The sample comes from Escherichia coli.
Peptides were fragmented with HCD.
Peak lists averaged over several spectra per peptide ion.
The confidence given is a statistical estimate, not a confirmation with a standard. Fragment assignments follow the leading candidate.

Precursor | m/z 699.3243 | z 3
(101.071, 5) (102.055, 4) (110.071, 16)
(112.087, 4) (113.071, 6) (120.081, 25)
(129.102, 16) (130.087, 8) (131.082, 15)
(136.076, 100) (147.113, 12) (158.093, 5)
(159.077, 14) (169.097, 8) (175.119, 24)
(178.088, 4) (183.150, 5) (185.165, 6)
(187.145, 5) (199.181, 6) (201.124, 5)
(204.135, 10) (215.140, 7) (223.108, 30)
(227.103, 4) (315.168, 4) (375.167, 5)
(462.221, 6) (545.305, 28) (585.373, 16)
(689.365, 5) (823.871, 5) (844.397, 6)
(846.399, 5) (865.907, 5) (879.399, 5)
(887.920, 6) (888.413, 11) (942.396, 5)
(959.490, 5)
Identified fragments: y1 = 147.113, y2 = 204.135, y4 = 462.221, y15 2+ = 844.397, y16 2+ = 887.920, b2 = 159.077, y1-H2O = 129.102, y1-NH3 = 130.087, y3-H2O = 315.168, y16-NH3 2+ = 879.399, a2 = 131.082, internal TL-CO = 187.145, internal TL = 215.140, immonium Q = 101.071, immonium E = 102.055, immonium F = 120.081, immonium Y = 136.076, y16 2+ iso1 = 888.413
Leading candidate: ASYSGFTLVLDSQQVEEGK + a potassium ion in place of a proton (+37.956 Da) (site open)
How sure: probable
Lower-ranked matches: none in contention
Source protein: Protein YjdN (yjdN, P16681); Location: 82-100